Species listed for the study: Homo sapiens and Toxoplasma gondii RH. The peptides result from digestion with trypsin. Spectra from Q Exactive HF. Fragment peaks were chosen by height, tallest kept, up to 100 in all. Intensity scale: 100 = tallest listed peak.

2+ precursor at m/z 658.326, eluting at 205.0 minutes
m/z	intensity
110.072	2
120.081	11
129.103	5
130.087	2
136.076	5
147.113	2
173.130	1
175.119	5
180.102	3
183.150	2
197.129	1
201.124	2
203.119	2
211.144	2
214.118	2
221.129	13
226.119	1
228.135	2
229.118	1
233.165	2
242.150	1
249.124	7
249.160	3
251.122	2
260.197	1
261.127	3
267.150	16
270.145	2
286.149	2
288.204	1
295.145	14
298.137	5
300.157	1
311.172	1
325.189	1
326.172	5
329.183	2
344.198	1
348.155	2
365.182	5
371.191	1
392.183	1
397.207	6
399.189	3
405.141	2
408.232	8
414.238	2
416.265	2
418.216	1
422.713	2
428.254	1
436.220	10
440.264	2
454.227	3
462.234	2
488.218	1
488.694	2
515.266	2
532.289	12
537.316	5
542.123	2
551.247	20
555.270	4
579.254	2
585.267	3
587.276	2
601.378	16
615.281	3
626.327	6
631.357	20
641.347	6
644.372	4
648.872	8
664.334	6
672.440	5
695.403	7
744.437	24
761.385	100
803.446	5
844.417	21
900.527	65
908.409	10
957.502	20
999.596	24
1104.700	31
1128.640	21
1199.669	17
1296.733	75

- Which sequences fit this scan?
  FFLM(ox)PIDAW(diox)K, fairly high, 90%

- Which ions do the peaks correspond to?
  imm(F) at 120.081 | y1-H2O+ at 129.103 | y1-NH3+ at 130.087 | y1+ at 147.113 | a2+ at 267.150 | b2+ at 295.145 | internal IDA at 300.157 | internal PID at 326.172 | y2-NH3+ at 348.155 | y2+ at 365.182 | internal PIDA at 397.207 | internal DAW(diox) at 405.141 | b3+ at 408.232 | y3+ at 436.220 | y4+ at 551.247 | b4+ at 555.270 | internal PIDAW(diox) at 615.281 | precursor-CH4SO++ at 626.327 | y5+ at 664.334 | y6+ at 761.385 | y7-CH4SO+ at 844.417 | y8-CH4SO+ at 957.502

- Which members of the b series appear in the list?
  b2, b3 and b4.

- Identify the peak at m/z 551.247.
  Peak at m/z 551.247, assigned y4+: the last 4 residues (DAWK), charge 1+.

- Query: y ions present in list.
  y1, y2, y3, y4, y5 and y6.